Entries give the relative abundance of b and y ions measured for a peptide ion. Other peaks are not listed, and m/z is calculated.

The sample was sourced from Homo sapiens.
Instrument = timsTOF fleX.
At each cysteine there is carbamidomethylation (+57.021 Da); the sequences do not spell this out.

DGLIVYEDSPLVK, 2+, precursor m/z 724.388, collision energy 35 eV
[1049.551,100] "y9"
[950.483,80] "y8"
[992.457,71] "b9"
[1162.635,41] "y10"
[658.377,30] "y6"

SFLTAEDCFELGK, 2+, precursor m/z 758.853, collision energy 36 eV
[997.430,100] "y8"
[1068.467,89] "y9"
[1071.445,44] "b9"
[924.377,34] "b8"
[868.387,34] "y7"
[1200.488,30] "b10"
[1169.514,23] "y10"

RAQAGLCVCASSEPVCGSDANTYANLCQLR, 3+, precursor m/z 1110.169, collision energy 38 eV
[874.456,100] "y7"
[871.883,95] "y15²⁺"
[1038.948,85] "b20²⁺"
[873.890,80] "b16²⁺"
[969.943,72] "y17²⁺"
[1003.430,72] "b19²⁺"
[856.446,56] "b8"
[1037.520,36] "y8"
[1146.494,36] "b22²⁺"
[1016.476,18] "b9"

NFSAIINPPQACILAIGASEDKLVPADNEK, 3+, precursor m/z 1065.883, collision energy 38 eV
[1275.647,100] "y24²⁺"
[1022.025,38] "y19²⁺"
[1218.626,14] "y23²⁺"
[1082.563,12] "b10"

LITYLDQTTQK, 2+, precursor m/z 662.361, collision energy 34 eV
[1097.547,100] "y9"
[833.436,95] "y7"
[996.500,77] "y8"
[605.325,65] "y5"
[948.504,30] "b8"
[719.397,28] "b6"

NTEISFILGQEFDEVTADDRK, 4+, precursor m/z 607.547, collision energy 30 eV
[868.429,100] "y15²⁺"
[985.479,73] "y17²⁺"
[805.409,44] "b7"
[1048.491,37] "y9"
[933.464,29] "y8"
[1195.559,29] "y10"

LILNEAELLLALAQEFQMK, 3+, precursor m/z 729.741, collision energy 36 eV
[1009.593,100] "b9"
[994.503,98] "y8"
[881.419,63] "y7"
[1122.677,35] "b10"
[896.509,24] "b8"
[1065.540,24] "y9"

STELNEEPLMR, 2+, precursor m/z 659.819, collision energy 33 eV
[888.424,100] "y7"
[1001.508,91] "y8"
[774.381,84] "y6"
[1130.551,80] "y9"
[900.395,77] "b8"

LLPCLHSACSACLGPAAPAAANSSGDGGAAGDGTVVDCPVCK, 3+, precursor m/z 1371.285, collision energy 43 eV
[1167.010,100] "y25²⁺"
[890.421,58] "b17²⁺"
[1146.040,57] "b23²⁺"
[976.459,28] "y8"
[911.391,22] "y19²⁺"
[877.391,13] "y7"

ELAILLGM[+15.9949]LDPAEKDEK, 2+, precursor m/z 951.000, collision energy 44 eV
[1191.556,100] "y10"
[931.437,89] "y8"
[1085.591,51] "b10"
[1044.521,50] "y9"
[816.410,45] "y7"
[970.564,25] "b9"

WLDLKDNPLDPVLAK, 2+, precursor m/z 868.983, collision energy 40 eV
[528.282,100] "b4"
[1210.610,94] "b10"
[885.446,71] "b7"
[966.562,69] "y9"
[982.499,47] "b8"
[1081.589,35] "y10"
[852.519,34] "y8"

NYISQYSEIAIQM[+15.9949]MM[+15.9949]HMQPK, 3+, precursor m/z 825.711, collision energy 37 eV
[1042.967,100] "y17²⁺"
[1193.493,49] "y9"
[1099.509,40] "y18²⁺"
[853.890,39] "y14²⁺"
[689.311,36] "y11²⁺"
[999.451,31] "y16²⁺"
[1065.435,29] "y8"
[856.384,28] "b7"
[935.422,24] "y15²⁺"

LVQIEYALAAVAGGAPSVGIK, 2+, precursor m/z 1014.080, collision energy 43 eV
[1001.567,100] "b9"
[1026.594,63] "y12"
[856.489,50] "y10"
[1097.631,46] "y13"
[930.529,39] "b8"
[1072.604,38] "b10"
[1171.672,37] "b11"
[1210.715,31] "y14"
[955.557,24] "y11"
[785.452,14] "y9"

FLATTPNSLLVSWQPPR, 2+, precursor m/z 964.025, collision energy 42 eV
[1393.759,100] "y12"
[1182.663,76] "y10"
[945.504,58] "b9"
[982.547,49] "y8"
[832.420,26] "b8"
[770.394,25] "y6"
[869.463,25] "y7"
[1058.588,13] "b10"